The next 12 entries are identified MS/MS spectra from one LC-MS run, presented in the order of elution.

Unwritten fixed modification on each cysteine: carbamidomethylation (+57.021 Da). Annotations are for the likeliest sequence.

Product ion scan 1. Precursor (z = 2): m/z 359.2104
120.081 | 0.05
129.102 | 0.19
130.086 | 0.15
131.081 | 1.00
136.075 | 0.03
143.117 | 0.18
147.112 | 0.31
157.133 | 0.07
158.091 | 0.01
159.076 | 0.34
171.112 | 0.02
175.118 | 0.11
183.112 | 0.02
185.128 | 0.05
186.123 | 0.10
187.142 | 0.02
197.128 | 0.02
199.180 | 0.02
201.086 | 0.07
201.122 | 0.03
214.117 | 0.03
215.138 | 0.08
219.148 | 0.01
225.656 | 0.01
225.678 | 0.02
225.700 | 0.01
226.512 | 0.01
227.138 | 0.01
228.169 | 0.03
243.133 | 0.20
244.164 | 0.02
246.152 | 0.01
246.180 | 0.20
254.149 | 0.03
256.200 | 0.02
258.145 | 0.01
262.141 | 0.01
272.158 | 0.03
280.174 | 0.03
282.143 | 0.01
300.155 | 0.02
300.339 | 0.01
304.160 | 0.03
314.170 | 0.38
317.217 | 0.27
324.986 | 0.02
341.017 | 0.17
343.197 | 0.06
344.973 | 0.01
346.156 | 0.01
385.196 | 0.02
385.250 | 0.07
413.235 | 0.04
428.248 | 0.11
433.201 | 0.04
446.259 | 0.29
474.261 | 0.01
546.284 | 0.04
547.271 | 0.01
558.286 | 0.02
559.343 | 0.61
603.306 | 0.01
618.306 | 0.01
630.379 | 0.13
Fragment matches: {"y1 +K": 147.112, "y2 +V": 246.180, "y3 +A": 317.217, "y4 +E": 446.259, "y5 +L": 559.343, "y5^2": 280.174, "y6 +A": 630.379, "b2 +SA": 159.076, "b3 +L": 272.158, "y1-H2O": 129.102, "y1-NH3": 130.086, "y2-H2O": 228.169, "y4-H2O": 428.248, "b3-H2O": 254.149, "a2": 131.081, "a3": 244.164, "internal-AV-CO": 143.117, "internal-AL-CO": 157.133, "internal-AV": 171.112, "internal-AL": 185.128, "internal-EA": 201.086, "internal-LE-CO": 215.138, "internal-LE": 243.133, "internal-EAV-H2O": 282.143, "internal-EAV": 300.155, "internal-ALE": 314.170, "internal-LEAV": 413.235}
Possible identities:
- SALEAVK	98%

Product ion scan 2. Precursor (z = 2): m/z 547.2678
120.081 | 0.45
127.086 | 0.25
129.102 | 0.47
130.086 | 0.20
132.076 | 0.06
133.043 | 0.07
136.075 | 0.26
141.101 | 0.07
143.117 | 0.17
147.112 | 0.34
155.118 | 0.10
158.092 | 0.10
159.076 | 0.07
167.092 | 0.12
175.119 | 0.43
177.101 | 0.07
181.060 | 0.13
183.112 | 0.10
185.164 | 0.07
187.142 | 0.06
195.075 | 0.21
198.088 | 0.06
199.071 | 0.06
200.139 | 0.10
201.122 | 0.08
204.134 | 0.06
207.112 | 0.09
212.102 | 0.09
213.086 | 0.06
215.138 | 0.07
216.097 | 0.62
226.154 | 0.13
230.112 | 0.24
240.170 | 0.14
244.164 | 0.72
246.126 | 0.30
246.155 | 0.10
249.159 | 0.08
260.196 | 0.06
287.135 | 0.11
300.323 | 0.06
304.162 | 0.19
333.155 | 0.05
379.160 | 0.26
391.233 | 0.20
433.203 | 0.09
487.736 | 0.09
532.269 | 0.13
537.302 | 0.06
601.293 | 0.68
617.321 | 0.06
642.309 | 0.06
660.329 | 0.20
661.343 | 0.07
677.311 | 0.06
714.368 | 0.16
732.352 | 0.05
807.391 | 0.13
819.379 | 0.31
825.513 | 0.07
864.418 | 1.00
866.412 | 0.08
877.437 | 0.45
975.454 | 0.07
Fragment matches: {"y1 +R": 175.119, "y2 +E": 304.162, "y3 +E": 433.203, "y4 +V": 532.269, "y5 +Q": 660.329, "y6 +F": 807.391, "y7 +G": 864.418, "b2 +TQ": 230.112, "b3 +G": 287.135, "y1-NH3": 158.092, "y8-NH3": 975.454, "y8-H2O^2": 487.736, "b2-H2O": 212.102, "b2-NH3": 213.086, "internal-QGF": 333.155, "immonium F": 120.081}
Possible identities:
- TQGFQVEER	99%

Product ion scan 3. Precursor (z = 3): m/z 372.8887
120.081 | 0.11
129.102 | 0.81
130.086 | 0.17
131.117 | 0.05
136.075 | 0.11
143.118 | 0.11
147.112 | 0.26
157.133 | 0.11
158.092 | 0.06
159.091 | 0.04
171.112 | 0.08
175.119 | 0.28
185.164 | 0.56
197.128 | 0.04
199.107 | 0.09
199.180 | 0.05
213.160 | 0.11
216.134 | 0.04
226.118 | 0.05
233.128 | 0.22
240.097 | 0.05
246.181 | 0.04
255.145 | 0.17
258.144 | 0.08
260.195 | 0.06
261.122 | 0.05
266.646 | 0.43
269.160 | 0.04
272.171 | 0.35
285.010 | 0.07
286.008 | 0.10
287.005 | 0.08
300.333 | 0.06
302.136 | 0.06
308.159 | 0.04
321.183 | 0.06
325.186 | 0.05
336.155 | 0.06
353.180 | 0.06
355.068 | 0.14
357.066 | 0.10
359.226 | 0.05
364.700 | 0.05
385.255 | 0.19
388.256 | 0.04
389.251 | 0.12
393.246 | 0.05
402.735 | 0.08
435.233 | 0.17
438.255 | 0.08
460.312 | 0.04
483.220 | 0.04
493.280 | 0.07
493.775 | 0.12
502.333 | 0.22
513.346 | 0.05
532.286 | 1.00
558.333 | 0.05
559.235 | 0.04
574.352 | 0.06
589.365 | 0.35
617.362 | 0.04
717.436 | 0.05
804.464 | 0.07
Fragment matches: {"y1 +R": 175.119, "y3 +PL": 385.255, "y4 +K": 513.346, "y6 +GF": 717.436, "y6^2": 359.226, "y7 +S": 804.464, "y7^2": 402.735, "y8^2 +A": 438.255, "y1-NH3": 158.092, "y9-H2O^2": 493.280, "y9-NH3^2": 493.775, "immonium F": 120.081}
Possible identities:
- LQASGFKPLR	85%
- other	15%

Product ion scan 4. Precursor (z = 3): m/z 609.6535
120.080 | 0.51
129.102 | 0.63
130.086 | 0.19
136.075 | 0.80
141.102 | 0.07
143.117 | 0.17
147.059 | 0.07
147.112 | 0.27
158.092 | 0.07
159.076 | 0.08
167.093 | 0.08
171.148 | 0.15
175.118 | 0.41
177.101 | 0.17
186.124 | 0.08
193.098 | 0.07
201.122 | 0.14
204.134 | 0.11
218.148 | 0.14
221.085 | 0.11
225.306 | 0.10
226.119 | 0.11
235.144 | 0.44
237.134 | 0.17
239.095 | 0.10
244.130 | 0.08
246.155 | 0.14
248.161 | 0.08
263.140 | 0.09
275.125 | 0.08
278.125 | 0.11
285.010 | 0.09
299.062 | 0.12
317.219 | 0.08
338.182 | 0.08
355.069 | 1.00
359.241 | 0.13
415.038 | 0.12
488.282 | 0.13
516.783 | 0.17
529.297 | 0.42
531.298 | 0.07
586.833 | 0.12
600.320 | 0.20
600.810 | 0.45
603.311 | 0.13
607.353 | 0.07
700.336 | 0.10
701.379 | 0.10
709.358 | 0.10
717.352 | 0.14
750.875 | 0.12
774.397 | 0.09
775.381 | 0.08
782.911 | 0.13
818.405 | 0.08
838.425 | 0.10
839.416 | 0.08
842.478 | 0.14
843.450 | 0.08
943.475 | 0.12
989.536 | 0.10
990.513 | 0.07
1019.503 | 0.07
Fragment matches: {"y1 +K": 147.112, "y2 +A": 218.148, "y3 +V": 317.219, "y5 +PD": 529.297, "y8 +ANK": 842.478, "y9 +F": 989.536, "y14^2": 782.911, "b2 +YV": 263.140, "b7": 838.425, "y1-H2O": 129.102, "y1-NH3": 130.086, "y2-NH3": 201.122, "y14-NH3^2": 774.397, "a2": 235.144, "immonium F": 120.080, "immonium Y": 136.075}
Possible identities:
- YVDKFNAFANKPDVAK	90%

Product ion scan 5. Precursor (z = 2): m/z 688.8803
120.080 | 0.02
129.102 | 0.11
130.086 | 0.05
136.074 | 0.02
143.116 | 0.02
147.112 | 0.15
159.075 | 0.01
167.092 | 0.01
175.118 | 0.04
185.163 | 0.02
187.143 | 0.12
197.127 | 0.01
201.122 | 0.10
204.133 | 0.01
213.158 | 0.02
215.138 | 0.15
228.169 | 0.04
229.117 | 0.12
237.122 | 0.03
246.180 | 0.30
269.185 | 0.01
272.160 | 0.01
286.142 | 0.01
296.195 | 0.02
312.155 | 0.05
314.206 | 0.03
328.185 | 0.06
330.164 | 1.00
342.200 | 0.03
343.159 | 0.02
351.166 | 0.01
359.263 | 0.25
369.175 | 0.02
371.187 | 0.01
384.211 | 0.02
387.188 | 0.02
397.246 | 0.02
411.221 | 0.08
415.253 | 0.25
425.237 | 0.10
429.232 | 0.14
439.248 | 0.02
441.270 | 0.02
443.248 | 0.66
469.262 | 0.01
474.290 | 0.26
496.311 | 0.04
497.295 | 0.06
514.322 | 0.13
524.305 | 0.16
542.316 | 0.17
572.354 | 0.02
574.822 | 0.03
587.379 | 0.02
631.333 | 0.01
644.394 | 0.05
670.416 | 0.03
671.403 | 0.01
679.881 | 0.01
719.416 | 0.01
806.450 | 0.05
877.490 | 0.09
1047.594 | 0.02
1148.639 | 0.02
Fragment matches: {"y1 +R": 175.118, "y5": 572.354, "y6 +F": 719.416, "y7 +S": 806.450, "y8 +A": 877.490, "y8^2": 439.248, "y10 +GI": 1047.594, "y10^2": 524.305, "y11 +T": 1148.639, "y11^2": 574.822, "b2 +EV": 229.117, "b3 +T": 330.164, "b4 +G": 387.188, "b3-H2O": 312.155, "b4-H2O": 369.175, "a2": 201.122, "prec-H2O^2": 679.881, "internal-TGI": 272.160, "immonium F": 120.080}
Possible identities:
- EVTGIASFKPATR	99%

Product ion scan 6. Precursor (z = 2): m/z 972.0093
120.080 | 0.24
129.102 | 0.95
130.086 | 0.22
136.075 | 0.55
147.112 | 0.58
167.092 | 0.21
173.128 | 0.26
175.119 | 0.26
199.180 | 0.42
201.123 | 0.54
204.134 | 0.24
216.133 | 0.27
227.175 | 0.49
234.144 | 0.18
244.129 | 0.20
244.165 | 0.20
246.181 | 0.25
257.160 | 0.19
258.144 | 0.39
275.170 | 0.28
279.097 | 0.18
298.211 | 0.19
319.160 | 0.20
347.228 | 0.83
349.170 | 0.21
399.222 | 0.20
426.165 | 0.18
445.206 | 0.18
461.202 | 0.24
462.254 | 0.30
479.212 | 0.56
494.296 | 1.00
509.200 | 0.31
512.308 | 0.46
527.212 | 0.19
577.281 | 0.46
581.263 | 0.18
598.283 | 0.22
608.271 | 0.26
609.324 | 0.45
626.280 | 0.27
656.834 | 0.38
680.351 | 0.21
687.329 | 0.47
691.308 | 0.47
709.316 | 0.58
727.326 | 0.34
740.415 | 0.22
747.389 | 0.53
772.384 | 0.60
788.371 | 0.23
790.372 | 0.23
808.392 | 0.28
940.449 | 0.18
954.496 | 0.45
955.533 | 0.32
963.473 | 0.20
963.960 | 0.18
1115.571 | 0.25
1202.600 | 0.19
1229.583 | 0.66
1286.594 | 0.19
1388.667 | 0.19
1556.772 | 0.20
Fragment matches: {"y1 +K": 147.112, "y2 +Q": 275.170, "y5 +EYL": 680.351, "y9": 1115.571, "y10 +S": 1202.600, "b2 +IL": 227.175, "b3 +A": 298.211, "y1-H2O": 129.102, "y1-NH3": 130.086, "y2-H2O": 257.160, "y2-NH3": 258.144, "a2": 199.180, "immonium Y": 136.075}
Possible identities:
- ILAEQWSHQGIEYLQK	90%

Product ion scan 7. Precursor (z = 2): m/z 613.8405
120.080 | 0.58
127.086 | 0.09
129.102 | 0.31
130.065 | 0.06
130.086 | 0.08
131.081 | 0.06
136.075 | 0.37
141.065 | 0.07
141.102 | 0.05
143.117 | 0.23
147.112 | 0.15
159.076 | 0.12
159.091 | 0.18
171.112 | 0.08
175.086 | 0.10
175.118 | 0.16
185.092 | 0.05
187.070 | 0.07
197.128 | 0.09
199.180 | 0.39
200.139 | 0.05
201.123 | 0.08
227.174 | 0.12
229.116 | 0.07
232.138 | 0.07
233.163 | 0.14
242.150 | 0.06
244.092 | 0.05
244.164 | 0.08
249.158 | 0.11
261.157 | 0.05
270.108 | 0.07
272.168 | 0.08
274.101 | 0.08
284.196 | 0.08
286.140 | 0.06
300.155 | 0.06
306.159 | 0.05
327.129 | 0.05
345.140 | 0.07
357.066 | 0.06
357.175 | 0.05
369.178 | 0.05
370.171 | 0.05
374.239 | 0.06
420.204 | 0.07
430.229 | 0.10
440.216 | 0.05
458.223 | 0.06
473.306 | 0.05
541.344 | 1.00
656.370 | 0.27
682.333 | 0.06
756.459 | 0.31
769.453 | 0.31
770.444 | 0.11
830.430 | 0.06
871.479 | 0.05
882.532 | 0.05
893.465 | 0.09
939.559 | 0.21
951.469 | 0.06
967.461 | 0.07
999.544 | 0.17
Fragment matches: {"y1 +R": 175.118, "y2 +G": 232.138, "y5 +PVI": 541.344, "y6 +D": 656.370, "y7 +I": 769.453, "y8 +L": 882.532, "y9 +G": 939.559, "b2 +AS": 159.076, "b4 +EG": 345.140, "b5 +L": 458.223, "b2-H2O": 141.065, "b3-H2O": 270.108, "b4-H2O": 327.129, "b5-H2O": 440.216, "a2": 131.081, "a5": 430.229, "internal-SEG": 274.101, "internal-GLI": 284.196, "internal-EGL": 300.155}
Possible identities:
- ASEGLIDPVIGR	99%

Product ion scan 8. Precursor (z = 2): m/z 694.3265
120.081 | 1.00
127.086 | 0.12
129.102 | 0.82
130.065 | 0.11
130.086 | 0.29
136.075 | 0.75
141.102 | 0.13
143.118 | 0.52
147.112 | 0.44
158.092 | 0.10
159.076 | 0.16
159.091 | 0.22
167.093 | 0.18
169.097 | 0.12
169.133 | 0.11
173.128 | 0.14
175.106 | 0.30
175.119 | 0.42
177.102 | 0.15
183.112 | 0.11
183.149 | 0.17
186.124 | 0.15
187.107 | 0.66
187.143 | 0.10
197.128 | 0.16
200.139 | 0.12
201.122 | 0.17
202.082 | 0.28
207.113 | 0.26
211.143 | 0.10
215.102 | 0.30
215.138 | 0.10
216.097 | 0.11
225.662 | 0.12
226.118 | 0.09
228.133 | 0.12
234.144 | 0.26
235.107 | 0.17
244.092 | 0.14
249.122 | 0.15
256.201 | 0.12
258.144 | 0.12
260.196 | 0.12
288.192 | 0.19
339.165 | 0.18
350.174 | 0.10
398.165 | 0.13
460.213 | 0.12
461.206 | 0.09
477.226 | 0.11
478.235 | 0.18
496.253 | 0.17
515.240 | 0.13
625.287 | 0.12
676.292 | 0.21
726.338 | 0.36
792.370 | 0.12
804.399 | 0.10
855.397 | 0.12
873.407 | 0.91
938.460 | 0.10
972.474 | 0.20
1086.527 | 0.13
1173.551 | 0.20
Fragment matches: {"y1 +R": 175.119, "y4 +SSF": 496.253, "y5 +E": 625.287, "y6 +T": 726.338, "y7 +F": 873.407, "y8 +V": 972.474, "y9 +N": 1086.527, "y10 +S": 1173.551, "b2 +DV": 215.102, "b5 +SNV": 515.240, "y1-NH3": 158.092, "y4-H2O": 478.235, "y7-H2O": 855.397, "b4-H2O": 398.165, "a2": 187.107, "immonium F": 120.081}
Possible identities:
- DVSNVFTESSFR	99%

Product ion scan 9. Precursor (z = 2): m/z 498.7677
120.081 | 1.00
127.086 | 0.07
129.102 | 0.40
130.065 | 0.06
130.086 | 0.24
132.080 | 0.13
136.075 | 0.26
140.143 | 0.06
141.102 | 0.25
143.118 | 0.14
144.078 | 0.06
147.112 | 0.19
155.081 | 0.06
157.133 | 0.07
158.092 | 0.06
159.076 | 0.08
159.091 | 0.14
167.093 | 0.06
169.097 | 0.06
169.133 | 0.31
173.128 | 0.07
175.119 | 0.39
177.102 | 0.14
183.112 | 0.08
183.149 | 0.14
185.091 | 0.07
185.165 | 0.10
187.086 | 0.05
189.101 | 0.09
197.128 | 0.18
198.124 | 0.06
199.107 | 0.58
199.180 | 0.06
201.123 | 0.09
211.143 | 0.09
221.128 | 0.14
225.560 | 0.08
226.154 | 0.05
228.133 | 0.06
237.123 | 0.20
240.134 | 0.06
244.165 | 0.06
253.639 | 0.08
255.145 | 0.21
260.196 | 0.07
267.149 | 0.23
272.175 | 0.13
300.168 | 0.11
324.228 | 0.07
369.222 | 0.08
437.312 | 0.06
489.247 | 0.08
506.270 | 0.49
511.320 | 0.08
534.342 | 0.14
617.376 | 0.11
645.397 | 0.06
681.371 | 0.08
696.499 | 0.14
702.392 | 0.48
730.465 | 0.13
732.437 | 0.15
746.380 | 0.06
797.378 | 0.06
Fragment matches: {"y1 +R": 175.119, "y4 +PAY": 506.270, "y4^2": 253.639, "y6 +PV": 702.392, "y1-NH3": 158.092, "y4-NH3": 489.247, "a2": 267.149, "immonium F": 120.081, "immonium Y": 136.075}
Possible identities:
- FFPVPAYR	85%
- other	15%

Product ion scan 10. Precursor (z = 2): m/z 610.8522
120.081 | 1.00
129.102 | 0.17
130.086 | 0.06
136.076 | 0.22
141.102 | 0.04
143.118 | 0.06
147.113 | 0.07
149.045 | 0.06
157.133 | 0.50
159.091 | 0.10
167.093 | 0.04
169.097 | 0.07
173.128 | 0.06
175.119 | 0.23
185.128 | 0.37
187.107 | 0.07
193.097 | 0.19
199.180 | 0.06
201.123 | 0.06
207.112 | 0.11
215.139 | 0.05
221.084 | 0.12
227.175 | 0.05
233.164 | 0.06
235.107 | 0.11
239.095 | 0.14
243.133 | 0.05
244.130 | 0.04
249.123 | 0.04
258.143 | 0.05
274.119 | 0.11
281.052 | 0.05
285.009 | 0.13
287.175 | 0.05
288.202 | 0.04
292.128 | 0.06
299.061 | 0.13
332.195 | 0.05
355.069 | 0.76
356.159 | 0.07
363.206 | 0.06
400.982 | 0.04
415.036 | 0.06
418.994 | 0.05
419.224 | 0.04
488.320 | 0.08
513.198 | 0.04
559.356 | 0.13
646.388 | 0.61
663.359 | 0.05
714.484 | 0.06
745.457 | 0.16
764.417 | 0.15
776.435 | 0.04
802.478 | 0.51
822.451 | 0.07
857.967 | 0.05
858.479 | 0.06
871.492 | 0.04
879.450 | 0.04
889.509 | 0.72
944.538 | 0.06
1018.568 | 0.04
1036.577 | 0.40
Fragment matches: {"y1 +R": 175.119, "y2 +L": 288.202, "y4 +TV": 488.320, "y5 +A": 559.356, "y6 +S": 646.388, "y7 +V": 745.457, "y8 +G": 802.478, "y9 +S": 889.509, "y10 +F": 1036.577, "b2 +AL": 185.128, "b3 +F": 332.195, "b4 +S": 419.224, "y9-H2O": 871.492, "y10-H2O": 1018.568, "a2": 157.133, "internal-VS-H2O": 169.097, "internal-TV-CO": 173.128, "internal-VS": 187.107, "internal-TV": 201.123, "internal-FS-CO": 207.112, "internal-FS": 235.107, "internal-SGV": 244.130, "internal-VSA": 258.143, "internal-FSG-H2O": 274.119, "internal-FSG": 292.128, "immonium F": 120.081}
Possible identities:
- ALFSGVSATVLR	99%

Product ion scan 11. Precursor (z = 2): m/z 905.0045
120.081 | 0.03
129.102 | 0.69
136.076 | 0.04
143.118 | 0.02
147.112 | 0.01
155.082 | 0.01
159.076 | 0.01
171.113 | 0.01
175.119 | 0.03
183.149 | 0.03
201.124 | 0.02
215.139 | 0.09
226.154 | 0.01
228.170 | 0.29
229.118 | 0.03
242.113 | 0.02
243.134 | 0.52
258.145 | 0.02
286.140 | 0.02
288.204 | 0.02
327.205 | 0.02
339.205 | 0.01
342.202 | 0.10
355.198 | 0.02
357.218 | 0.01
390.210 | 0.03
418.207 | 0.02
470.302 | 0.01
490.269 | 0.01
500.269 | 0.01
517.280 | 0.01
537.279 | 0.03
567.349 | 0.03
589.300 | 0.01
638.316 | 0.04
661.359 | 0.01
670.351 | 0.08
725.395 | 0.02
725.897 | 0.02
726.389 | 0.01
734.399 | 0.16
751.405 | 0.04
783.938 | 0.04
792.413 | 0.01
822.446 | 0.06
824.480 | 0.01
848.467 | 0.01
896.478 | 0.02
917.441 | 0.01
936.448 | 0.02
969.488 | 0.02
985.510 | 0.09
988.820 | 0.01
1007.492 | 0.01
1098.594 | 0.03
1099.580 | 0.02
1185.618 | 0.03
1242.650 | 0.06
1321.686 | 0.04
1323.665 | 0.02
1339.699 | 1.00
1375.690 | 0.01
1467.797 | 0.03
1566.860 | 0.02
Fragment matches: {"y1 +R": 175.119, "y4 +GAS": 390.210, "y5 +F": 537.279, "y6 +T": 638.316, "y7 +L": 751.405, "y8 +A": 822.446, "y9 +Y": 985.510, "y10 +L": 1098.594, "y11 +S": 1185.618, "y12 +G": 1242.650, "y13 +P": 1339.699, "y13^2": 670.351, "y14 +K": 1467.797, "y14^2": 734.399, "y15 +V": 1566.860, "y15^2": 783.938, "y16^2 +E": 848.467, "b2 +LE": 243.134, "b3 +V": 342.202, "b4 +K": 470.302, "b5 +P": 567.349, "b8 +GSL": 824.480, "y13-H2O": 1321.686, "y13-H2O^2": 661.359, "y14-H2O^2": 725.395, "y14-NH3^2": 725.897, "a2": 215.139, "prec-NH3^2": 896.478, "internal-PG": 155.082, "internal-AS": 159.076, "internal-SL": 201.124, "internal-KP": 226.154, "internal-VK": 228.170, "internal-EV": 229.118, "internal-PGS": 242.113, "internal-GSL": 258.145, "internal-PGSL": 355.198, "internal-PGSLYA": 589.300, "immonium F": 120.081, "immonium Y": 136.076}
Possible identities:
- LEVKPGSLYALTFGASR	90%

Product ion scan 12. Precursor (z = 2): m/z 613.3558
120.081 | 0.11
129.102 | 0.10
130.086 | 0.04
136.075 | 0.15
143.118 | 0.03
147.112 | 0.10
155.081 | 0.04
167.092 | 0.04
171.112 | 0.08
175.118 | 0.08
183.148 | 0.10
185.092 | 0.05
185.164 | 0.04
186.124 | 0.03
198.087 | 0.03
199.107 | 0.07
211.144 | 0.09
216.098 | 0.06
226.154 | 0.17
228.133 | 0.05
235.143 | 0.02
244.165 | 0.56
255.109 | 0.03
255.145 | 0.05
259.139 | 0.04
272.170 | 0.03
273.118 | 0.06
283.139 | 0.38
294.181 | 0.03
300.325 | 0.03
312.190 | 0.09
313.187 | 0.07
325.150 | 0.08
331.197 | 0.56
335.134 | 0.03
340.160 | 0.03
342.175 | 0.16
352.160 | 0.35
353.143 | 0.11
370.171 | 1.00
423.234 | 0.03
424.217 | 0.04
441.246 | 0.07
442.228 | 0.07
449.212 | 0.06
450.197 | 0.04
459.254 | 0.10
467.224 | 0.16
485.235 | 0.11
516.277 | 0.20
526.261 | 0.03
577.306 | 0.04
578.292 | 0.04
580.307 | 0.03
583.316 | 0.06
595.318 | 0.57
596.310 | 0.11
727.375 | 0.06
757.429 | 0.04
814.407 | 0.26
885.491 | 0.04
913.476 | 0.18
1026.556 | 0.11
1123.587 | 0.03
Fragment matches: {"y1 +R": 175.118, "y2 +P": 272.170, "y6": 757.429, "y7 +Q": 885.491, "b2 +LN": 228.133, "y2-NH3": 255.145}
Possible identities:
- LNLQSWVIPR	90%

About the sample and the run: Sampled organism(s): Arabidopsis thaliana. Conditions of this sample: material: anthers; time: flower stage 12-15; extract: immunoprecipitate. Digestion enzyme: trypsin. MS2 spectra: HCD, acquired on LTQ.